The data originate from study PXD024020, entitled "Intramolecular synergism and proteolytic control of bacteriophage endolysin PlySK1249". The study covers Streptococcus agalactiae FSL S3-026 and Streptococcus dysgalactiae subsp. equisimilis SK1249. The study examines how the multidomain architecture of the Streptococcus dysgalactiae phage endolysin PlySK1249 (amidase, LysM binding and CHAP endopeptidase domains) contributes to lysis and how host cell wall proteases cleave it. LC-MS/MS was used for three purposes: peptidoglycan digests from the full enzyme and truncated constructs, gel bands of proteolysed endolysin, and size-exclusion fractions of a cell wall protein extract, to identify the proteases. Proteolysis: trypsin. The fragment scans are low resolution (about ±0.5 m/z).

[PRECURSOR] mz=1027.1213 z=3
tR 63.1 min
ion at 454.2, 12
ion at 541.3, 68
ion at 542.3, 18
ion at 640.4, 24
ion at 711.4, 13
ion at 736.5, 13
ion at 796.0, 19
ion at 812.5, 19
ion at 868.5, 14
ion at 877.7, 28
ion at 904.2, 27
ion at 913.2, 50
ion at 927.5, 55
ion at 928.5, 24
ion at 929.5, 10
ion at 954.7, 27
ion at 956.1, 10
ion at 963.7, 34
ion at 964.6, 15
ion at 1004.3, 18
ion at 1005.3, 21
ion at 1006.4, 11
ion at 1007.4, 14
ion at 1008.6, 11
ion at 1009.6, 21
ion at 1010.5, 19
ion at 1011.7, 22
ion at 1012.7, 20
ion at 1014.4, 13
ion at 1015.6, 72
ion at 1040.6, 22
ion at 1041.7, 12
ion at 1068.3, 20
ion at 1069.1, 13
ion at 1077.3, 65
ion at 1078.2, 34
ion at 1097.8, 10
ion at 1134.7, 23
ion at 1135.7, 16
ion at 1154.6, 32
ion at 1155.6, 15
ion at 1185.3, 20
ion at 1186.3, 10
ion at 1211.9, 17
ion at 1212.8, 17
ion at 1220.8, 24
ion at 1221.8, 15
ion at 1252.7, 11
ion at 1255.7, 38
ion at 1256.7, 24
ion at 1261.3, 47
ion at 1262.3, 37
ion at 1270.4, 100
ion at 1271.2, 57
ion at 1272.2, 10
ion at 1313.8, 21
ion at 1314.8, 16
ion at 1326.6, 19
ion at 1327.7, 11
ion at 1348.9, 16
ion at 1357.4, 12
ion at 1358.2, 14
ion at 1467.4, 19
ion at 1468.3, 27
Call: KGAGFDYFQSASESDYATNLDTAVSSGYK, probability 90%
Mods: none
Chemical formula: C135H195N33O50
Calculated mass: 3078.3731 Da
Cleavages seen: 15 of 28
Measured neutral mass: 3078.342 Da
Order not shown by the fragments: K1-D6, Y7-F8, S10-D15, G27-K29
Assigned peaks:
ion at 454.2, 12 <y4>
ion at 541.3, 68 <y5>
ion at 542.3, 18 <y5 isotope>
ion at 640.4, 24 <y6>
ion at 711.4, 13 <y7>
ion at 736.5, 13 <y14-H2O++>
ion at 796.0, 19 <b15++>
ion at 812.5, 19 <y8>
ion at 868.5, 14 <b16-H2O++ or b8-H2O>
ion at 877.7, 28 <b16++>
ion at 904.2, 27 <none>
ion at 913.2, 50 <b17++>
ion at 927.5, 55 <y9>
ion at 928.5, 24 <y9 isotope>
ion at 929.5, 10 <none>
ion at 954.7, 27 <y18++ or b18-H2O++>
ion at 956.1, 10 <none>
ion at 963.7, 34 <b18++>
ion at 964.6, 15 <none>
ion at 1004.3, 18 <none>
ion at 1005.3, 21 <none>
ion at 1006.4, 11 <none>
ion at 1007.4, 14 <none>
ion at 1008.6, 11 <none>
ion at 1009.6, 21 <none>
ion at 1010.5, 19 <none>
ion at 1011.7, 22 <none>
ion at 1012.7, 20 <none>
ion at 1014.4, 13 <b9>
ion at 1015.6, 72 <none>
ion at 1040.6, 22 <y10>
ion at 1041.7, 12 <y10 isotope>
ion at 1068.3, 20 <none>
ion at 1069.1, 13 <none>
ion at 1077.3, 65 <b20++>
ion at 1078.2, 34 <none>
ion at 1097.8, 10 <y21++>
ion at 1134.7, 23 <b21++>
ion at 1135.7, 16 <none>
ion at 1154.6, 32 <y11>
ion at 1155.6, 15 <none>
ion at 1185.3, 20 <b22++>
ion at 1186.3, 10 <none>
ion at 1211.9, 17 <none>
ion at 1212.8, 17 <none>
ion at 1220.8, 24 <b23++>
ion at 1221.8, 15 <none>
ion at 1252.7, 11 <y23++>
ion at 1255.7, 38 <y12>
ion at 1256.7, 24 <y12 isotope>
ion at 1261.3, 47 <b24-H2O++>
ion at 1262.3, 37 <none>
ion at 1270.4, 100 <b24++>
ion at 1271.2, 57 <none>
ion at 1272.2, 10 <none>
ion at 1313.8, 21 <b25++>
ion at 1314.8, 16 <none>
ion at 1326.6, 19 <y13>
ion at 1327.7, 11 <y13 isotope>
ion at 1348.9, 16 <none>
ion at 1357.4, 12 <b26++>
ion at 1358.2, 14 <none>
ion at 1467.4, 19 <b28++ or y28-H2O++>
ion at 1468.3, 27 <none>